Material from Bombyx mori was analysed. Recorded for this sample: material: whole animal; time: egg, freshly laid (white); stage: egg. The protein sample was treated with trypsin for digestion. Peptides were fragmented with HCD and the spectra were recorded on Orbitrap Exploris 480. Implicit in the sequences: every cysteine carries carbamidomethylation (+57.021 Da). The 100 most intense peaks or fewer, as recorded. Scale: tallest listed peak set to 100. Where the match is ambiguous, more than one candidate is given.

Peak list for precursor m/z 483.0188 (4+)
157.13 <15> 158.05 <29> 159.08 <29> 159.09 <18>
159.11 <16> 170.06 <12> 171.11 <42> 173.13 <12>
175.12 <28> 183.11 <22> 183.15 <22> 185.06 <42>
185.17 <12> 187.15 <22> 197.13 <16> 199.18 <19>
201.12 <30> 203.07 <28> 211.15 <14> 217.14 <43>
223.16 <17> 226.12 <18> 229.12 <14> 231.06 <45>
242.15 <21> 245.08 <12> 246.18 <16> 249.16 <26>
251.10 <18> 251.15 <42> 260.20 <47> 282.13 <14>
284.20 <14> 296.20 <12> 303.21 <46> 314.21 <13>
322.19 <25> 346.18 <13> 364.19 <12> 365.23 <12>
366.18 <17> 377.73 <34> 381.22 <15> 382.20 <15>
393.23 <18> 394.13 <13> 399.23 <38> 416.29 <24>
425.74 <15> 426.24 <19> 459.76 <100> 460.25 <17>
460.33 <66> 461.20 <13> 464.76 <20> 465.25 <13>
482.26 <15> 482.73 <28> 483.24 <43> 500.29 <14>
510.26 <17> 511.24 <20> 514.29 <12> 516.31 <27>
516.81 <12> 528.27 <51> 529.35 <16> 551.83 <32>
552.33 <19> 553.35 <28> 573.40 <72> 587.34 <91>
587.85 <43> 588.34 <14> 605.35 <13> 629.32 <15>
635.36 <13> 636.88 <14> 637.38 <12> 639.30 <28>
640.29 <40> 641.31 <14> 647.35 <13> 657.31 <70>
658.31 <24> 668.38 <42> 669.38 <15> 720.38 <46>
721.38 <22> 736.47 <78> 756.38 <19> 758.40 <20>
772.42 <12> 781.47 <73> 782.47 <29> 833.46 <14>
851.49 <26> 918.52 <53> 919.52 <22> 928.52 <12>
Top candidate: (+42.01)-KLDEEVAALHLDHLGVK
Confidence: favoured
Alternative assignments: K(+42.01)LDEEVAALHLDHLGVK [outside chance]
Localization is not certain.
Marked peaks, assuming the first:
* 246.18 = y2
* 303.21 = y3
* 416.29 = y4
* 553.35 = y5
* 668.38 = y6
* 781.47 = y7
* 918.52 = y8
* 459.76 = y8++
* 516.31 = y9++
* 551.83 = y10++
* 587.34 = y11++
* 636.88 = y12++
* 171.11 = b1
* 284.20 = b2
* 399.23 = b3
* 528.27 = b4
* 657.31 = b5
* 756.38 = b6
* 381.22 = b3-H2O
* 382.20 = b3-NH3
* 510.26 = b4-H2O
* 511.24 = b4-NH3
* 639.30 = b5-H2O
* 640.29 = b5-NH3
* 629.32 = a5
* 242.15 = VAA internal
* 322.19 = ALH internal
* 366.18 = HLD internal
* 393.23 = AALH internal
* 516.81 = y9++ iso1
* 552.33 = y10++ iso1
* 587.85 = y11++ iso1
* 637.38 = y12++ iso1
* 658.31 = b5 iso1
* 669.38 = y6 iso1
* 782.47 = y7 iso1
* 919.52 = y8 iso1